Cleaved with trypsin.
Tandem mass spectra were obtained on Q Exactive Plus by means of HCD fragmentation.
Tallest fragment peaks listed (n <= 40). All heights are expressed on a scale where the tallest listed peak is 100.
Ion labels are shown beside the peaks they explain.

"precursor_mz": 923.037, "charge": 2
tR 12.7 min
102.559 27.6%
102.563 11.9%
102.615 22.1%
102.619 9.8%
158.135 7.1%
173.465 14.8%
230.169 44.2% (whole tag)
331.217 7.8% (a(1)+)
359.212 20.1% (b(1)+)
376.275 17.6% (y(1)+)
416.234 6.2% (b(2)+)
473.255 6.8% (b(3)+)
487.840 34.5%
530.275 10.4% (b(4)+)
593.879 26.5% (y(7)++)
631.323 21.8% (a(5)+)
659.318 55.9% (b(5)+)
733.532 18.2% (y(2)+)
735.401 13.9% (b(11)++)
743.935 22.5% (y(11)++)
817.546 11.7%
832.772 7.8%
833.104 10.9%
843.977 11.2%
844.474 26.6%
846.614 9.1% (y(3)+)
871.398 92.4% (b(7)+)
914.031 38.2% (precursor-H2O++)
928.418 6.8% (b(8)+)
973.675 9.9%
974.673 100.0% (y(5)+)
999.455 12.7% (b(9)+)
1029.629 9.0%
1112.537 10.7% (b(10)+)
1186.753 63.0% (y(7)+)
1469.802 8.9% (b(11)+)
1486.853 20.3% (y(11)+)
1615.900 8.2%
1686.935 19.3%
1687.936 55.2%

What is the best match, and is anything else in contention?
#1 (tmt)-EGGGEPDGALK(tmt)K(tmt), probability 0.99

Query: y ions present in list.
y1, y2, y3, y5, y7 and y11.

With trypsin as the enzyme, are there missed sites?
1 altogether: after K11.

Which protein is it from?
Superoxide dismutase (CTHT_0019550, G0S339, Chaetomium thermophilum), residues 117 to 128.

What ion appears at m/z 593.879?
mz=593.879; ion=y(7)++; description=the last 7 residues (PDGALKK), charge 2+